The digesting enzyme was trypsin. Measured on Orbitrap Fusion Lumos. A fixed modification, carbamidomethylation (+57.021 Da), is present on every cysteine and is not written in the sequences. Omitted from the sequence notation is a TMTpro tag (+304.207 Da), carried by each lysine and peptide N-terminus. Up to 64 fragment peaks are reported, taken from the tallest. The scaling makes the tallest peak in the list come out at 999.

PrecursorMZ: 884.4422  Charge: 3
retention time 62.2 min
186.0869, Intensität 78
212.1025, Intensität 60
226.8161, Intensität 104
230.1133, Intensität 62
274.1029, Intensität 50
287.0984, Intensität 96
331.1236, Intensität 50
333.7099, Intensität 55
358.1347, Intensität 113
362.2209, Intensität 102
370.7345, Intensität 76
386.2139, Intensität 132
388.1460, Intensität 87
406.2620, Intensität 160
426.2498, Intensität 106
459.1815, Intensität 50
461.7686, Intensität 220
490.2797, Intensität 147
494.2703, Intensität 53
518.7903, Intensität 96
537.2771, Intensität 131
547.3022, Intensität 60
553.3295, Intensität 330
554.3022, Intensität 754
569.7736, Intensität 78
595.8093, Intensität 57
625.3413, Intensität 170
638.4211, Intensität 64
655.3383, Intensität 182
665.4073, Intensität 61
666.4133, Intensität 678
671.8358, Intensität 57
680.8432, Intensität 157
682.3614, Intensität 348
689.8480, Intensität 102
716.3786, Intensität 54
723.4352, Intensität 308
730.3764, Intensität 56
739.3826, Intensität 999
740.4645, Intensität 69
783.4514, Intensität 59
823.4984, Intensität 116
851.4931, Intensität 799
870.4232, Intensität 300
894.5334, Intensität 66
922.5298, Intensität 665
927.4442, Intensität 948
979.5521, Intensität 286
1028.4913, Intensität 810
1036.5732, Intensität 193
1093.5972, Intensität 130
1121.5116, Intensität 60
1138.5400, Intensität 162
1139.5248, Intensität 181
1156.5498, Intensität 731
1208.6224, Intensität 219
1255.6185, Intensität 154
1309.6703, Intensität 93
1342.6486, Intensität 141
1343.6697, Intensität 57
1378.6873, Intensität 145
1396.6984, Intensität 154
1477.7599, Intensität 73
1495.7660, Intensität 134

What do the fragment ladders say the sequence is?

The 3+ precursor at m/z 884.4422 corresponds to a neutral mass of 2650.305 Da.

The y ladder begins at 19.018 (water plus a proton) and is read from the C-terminus:
y? 386.2139: +367.1961 = an unresolved gap
y? 554.3022: +168.0883 = a gap consistent with A + P
y? 625.3413: +71.0391 = A
y? 682.3614: +57.0201 = G
y? 739.3826: +57.0212 = G
y? 870.4232: +131.0406 = M
y? 927.4442: +57.0210 = G
y? 1028.4913: +101.0471 = T
y? 1156.5498: +128.0585 = Q
y? 1255.6185: +99.0687 = V
y? 1342.6486: +87.0301 = S
Step from the last y ion to MH+: 1308.66 = an unresolved gap

b series, reading in from the N-terminus, initial value a proton (1.007):
b1 406.2620: +405.2547 = T with the terminal +304.21
b2 553.3295: +147.0675 = F
b3 666.4133: +113.0838 = L/I
b4 723.4352: +57.0219 = G
b5 851.4931: +128.0579 = Q
b6 922.5298: +71.0367 = A
b7 979.5521: +57.0223 = G
b8 1036.5732: +57.0211 = G
b9 1093.5972: +57.0240 = G
b10 1208.6224: +115.0252 = D
b11 1309.6703: +101.0479 = T
b12 1396.6984: +87.0281 = S
b13 1495.7660: +99.0676 = V

From these steps alone: TFLGQAGGGDTSVQTGMGGA{168.0883}{367.1961}. L is written for L/I.

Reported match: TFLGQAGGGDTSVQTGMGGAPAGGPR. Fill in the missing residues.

PA accounts for the 168.0883 gap (calc. 168.090).
GGPR accounts for the 367.1961 gap (calc. 367.197).
The whole peptide comes to 2650.309 Da, against 2650.305 measured.

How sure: secure, 99%
Fragment assignments: 386.2139 (y4) | 554.3022 (y6) | 625.3413 (y7) | 682.3614 (y8) | 739.3826 (y9) | 870.4232 (y10) | 927.4442 (y11) | 1028.4913 (y12) | 1156.5498 (y13) | 1255.6185 (y14) | 1342.6486 (y15) | 671.8358 (y15(2+)) | 406.2620 (b1) | 553.3295 (b2) | 666.4133 (b3) | 723.4352 (b4) | 851.4931 (b5) | 922.5298 (b6) | 979.5521 (b7) | 1036.5732 (b8) | 1093.5972 (b9) | 1208.6224 (b10) | 1309.6703 (b11) | 1396.6984 (b12) | 1495.7660 (b13) | 537.2771 (y6-NH3) | 1138.5400 (y13-H2O) | 1139.5248 (y13-NH3) | 569.7736 (y13-H2O(2+)) | 1378.6873 (b12-H2O) | 1477.7599 (b13-H2O) | 638.4211 (a3) | 823.4984 (a5) | 894.5334 (a6) | 186.0869 (internal GQ) | 212.1025 (internal GGP) | 230.1133 (internal QT) | 274.1029 (internal GDT) | 287.0984 (internal GGGD) | 331.1236 (internal GGDT)